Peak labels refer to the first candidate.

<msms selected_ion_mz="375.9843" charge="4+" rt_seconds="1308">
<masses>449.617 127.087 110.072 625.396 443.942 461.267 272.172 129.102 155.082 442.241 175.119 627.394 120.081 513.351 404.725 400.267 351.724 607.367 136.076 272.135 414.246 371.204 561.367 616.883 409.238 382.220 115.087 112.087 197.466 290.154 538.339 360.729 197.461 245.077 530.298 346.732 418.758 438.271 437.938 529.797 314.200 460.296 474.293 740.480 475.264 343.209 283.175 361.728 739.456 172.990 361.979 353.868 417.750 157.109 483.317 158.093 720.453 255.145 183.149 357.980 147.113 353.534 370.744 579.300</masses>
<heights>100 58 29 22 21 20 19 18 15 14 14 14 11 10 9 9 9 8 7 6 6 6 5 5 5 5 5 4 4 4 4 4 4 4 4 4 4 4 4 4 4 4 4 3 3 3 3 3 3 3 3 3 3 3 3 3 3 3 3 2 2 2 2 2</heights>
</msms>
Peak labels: 449.617 [y11+++] | 127.087 [a2] | 625.396 [y10++] | 272.172 [y2] | 155.082 [b2] | 175.119 [y1] | 627.394 [y5] | 513.351 [y4] | 400.267 [y3] | 607.367 [int(PQRPK)] | 561.367 [y9++] | 616.883 [y10-NH3++] | 382.220 [int(PQR)] | 112.087 [Imm-R-NH3] | 314.200 [y5++] | 740.480 [y6] | 361.728 [y12++++] | 361.979 [y12++++ isotope] | 157.109 [y1-H2O] | 483.317 [y8++] | 158.093 [y1-NH3] | 720.453 [int(PQRPKL)] | 255.145 [y2-NH3] | 370.744 [y6++]
What it could be: {"GPPQRPKLNLKPR": "99%"}
Mods: none
Formula: C67H117N23O16
Theoretical neutral mass: 1499.9049 Da
Explained intensity: 56%
Protein's organism: Homo sapiens
Measured neutral mass: 1499.908 Da
Stretches of unproven order: P6-K7

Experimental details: The material is from Homo sapiens. Sample conditions: strain: HEK293; material: cells; fraction: 03. The protein sample was treated with trypsin for digestion. Ions fragmented via HCD.